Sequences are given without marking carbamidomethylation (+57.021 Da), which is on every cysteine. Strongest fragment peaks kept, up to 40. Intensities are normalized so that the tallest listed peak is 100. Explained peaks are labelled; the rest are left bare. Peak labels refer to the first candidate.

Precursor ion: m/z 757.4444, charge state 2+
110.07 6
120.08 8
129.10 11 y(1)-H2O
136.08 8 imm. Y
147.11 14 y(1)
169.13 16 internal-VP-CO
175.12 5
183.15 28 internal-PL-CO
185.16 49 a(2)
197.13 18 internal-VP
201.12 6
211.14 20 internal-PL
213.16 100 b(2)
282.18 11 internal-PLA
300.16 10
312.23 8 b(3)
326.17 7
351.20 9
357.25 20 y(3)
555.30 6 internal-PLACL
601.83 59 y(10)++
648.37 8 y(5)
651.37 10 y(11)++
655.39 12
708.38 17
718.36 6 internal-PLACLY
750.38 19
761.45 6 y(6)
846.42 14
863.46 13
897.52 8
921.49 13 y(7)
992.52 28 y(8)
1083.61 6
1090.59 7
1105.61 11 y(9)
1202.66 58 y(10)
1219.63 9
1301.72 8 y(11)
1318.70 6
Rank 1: LVVPLACLYQPIK
Confidence: 99%
Alternatives: none
Calculated mass: 1512.8738 Da; Precursor error: +0.3 ppm; Intensity explained: 76%; Bonds covered: 9 of 12; Order not fixed by the main ion series: L1-V2, Y9-Q10, P11-I12

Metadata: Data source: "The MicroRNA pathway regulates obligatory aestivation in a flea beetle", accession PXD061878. Species: Psylliodes chrysocephalus. Sample conditions: material: whole body, adult females (pool of 4). Proteins were subjected to digestion with trypsin. Instrument used: Q Exactive. Fragmentation used: HCD.